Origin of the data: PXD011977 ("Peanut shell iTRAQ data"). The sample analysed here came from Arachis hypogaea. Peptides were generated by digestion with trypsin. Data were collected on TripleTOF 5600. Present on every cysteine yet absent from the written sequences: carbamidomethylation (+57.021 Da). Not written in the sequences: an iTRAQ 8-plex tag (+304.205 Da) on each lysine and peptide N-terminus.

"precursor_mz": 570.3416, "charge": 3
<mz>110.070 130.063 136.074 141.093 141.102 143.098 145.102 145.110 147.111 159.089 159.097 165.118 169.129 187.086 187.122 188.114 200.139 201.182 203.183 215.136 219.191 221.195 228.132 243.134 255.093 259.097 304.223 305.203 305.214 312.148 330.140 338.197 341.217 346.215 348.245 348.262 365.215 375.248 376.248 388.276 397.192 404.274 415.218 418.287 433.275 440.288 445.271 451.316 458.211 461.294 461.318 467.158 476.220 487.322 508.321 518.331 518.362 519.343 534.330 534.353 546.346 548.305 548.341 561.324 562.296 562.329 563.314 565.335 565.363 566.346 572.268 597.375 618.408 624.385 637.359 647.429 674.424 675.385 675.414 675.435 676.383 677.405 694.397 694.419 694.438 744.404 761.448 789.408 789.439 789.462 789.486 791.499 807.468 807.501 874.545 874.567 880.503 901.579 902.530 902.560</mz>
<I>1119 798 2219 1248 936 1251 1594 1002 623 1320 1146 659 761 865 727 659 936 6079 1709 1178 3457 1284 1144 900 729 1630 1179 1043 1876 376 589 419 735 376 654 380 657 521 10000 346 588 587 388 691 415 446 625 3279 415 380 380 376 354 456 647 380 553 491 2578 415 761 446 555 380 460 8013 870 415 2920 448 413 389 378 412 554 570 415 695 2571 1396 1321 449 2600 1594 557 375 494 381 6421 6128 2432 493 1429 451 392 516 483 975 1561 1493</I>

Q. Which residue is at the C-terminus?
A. Lysine, symbol K.

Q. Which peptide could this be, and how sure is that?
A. AWLNLLENK
Confidence: very strong, 99%

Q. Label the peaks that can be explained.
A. {"376.248": "b1", "562.329": "b2", "789.462": "b4", "451.316": "y1", "565.363": "y2", "694.397": "y3", "534.330": "a2", "675.414": "b3", "789.486": "y4-H2O", "305.214": "tag ion", "902.530": "b5", "902.560": "y5-H2O", "676.383": "y3-H2O", "341.217": "internal-LNL", "647.429": "a3", "548.341": "y2-NH3", "807.501": "y4", "874.545": "a5"}

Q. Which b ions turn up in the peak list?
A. b1, b2, b3, b4 and b5.

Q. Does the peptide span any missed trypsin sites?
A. Zero missed sites.